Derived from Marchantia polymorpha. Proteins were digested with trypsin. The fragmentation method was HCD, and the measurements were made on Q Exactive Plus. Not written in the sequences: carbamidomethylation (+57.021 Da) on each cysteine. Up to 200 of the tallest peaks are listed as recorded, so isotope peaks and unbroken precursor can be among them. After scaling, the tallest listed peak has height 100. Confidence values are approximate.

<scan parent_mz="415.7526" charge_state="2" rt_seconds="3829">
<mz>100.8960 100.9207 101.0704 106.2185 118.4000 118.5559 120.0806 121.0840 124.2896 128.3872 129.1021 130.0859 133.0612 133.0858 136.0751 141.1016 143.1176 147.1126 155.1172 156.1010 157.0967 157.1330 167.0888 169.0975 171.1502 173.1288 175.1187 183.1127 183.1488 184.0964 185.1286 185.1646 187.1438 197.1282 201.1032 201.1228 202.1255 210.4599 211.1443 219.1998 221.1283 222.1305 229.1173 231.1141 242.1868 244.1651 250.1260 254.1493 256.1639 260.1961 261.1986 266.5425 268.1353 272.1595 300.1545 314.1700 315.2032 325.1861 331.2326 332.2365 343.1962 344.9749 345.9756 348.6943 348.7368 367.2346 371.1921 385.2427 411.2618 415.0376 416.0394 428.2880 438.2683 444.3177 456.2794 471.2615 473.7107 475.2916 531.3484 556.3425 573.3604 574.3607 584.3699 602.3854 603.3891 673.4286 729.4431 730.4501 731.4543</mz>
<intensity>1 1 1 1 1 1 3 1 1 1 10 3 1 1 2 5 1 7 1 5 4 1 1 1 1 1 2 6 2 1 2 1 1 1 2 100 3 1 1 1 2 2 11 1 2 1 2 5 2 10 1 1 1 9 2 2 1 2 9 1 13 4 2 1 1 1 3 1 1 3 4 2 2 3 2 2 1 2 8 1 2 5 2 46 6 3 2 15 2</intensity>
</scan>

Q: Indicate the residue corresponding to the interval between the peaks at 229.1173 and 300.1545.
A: The residue matching the gap of 71.0372 is alanine (A), residue mass 71.0371.

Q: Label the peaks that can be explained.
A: y1 +K at 147.1126 | y2 +L at 260.1961 | y3 +A at 331.2326 | y4 +I at 444.3177 | y5 +S at 531.3484 | y6 +A at 602.3854 | b2 +DI at 229.1173 | b3 +A at 300.1545 | y1-H2O at 129.1021 | y1-NH3 at 130.0859 | y2-H2O at 242.1868 | y6-H2O at 584.3699 | a2 at 201.1228 | a3 at 272.1595 | IA-CO internal at 157.1330 | IA internal at 185.1286 | ASIA internal at 343.1962 | IASI internal at 385.2427 | a2 M+1 at 202.1255 | y2 M+1 at 261.1986 | y3 M+1 at 332.2365 | y6 M+1 at 603.3891

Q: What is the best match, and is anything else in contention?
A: DIASIALK
P(correct): 0.99
Other possibilities: -

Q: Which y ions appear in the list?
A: y1, y2, y3, y4, y5 and y6.

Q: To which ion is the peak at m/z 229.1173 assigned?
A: That's b2 at m/z 229.1173, in other words the first 2 residues (DI), charge 1+.